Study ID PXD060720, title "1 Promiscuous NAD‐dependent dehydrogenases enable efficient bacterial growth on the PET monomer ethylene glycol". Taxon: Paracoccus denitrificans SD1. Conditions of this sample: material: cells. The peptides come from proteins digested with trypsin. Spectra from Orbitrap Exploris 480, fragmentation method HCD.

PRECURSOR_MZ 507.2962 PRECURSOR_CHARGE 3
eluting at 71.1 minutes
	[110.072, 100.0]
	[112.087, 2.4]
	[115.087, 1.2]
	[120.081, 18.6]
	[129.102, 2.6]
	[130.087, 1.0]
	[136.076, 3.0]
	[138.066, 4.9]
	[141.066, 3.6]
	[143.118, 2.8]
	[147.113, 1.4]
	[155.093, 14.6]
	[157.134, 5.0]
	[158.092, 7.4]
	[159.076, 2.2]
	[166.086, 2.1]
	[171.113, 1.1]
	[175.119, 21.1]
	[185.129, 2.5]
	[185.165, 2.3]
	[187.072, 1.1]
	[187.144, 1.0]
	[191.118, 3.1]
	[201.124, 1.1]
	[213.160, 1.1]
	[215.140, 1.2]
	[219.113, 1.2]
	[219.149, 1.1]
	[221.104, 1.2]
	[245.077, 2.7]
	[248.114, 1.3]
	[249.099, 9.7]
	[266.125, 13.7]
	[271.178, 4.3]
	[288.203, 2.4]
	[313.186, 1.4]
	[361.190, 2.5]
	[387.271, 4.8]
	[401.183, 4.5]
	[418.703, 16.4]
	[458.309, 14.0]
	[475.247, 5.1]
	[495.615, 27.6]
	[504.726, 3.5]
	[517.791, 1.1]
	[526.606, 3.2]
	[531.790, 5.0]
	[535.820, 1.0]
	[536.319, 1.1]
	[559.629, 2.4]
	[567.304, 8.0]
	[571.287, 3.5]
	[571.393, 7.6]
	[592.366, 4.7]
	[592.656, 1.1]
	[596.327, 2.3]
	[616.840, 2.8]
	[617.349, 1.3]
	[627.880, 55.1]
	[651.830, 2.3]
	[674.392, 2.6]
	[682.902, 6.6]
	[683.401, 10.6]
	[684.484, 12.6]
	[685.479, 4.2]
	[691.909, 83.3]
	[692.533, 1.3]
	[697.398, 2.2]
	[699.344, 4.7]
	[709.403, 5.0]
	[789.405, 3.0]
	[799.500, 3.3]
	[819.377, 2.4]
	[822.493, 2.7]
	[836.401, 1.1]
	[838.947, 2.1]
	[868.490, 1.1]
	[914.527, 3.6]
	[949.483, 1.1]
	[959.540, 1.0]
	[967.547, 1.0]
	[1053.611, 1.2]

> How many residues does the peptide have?
Its length is 13 residues.

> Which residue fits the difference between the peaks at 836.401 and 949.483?
The separation is 113.082, consistent with leucine or isoleucine (L/I) at residue mass 113.084.

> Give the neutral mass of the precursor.
The expression (m/z − 1.00728) × 3 evaluates to 1518.867 Da.

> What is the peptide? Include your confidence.
1) HQAIRDDLLAVLR (very high)

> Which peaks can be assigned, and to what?
110.072  imm. H
112.087  imm. R-NH3
143.118  internal AV-CO
157.134  internal AI-CO
158.092  y1-NH3
171.113  internal AV
175.119  y1
185.129  internal AI
185.165  internal VL-CO
213.160  internal VL
248.114  b2-H2O
249.099  b2-NH3
266.125  b2
271.178  y2-NH3
288.203  y2
313.186  internal QAI
361.190  b6^2
387.271  y3
418.703  b7^2
458.309  y4
475.247  b8^2
531.790  b9^2
535.820  y9^2
536.319  y9^2 iso1
567.304  b10^2
571.393  y5
592.366  y10^2
616.840  b11^2
627.880  y11^2
682.902  y12-H2O^2
683.401  y12-NH3^2
684.484  y6
691.909  y12^2
799.500  y7
819.377  b7-NH3
836.401  b7
914.527  y8
949.483  b8
1053.611  y9-NH3

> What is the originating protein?
aspartate transaminase (Pden_3422, A1B7J9), residues 315 to 327.